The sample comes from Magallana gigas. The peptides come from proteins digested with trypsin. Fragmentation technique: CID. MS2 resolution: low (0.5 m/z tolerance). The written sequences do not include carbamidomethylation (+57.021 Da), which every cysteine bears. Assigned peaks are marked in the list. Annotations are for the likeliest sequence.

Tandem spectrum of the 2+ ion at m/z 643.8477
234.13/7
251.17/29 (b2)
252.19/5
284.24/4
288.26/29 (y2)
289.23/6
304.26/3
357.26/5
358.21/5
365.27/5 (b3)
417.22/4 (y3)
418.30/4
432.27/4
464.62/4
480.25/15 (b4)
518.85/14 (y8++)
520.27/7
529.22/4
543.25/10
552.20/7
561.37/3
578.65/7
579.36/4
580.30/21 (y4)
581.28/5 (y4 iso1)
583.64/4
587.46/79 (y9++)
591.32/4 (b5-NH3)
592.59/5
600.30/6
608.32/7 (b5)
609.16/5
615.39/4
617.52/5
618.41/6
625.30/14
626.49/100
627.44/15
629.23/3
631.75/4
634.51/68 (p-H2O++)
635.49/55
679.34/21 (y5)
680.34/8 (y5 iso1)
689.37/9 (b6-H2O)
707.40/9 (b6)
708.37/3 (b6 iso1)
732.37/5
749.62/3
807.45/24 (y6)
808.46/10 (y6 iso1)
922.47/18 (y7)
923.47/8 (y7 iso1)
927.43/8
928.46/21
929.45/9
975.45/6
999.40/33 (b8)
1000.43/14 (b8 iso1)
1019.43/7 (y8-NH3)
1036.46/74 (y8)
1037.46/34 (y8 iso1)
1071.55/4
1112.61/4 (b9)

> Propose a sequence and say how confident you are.
1. LHNDKVYELR, probability 99%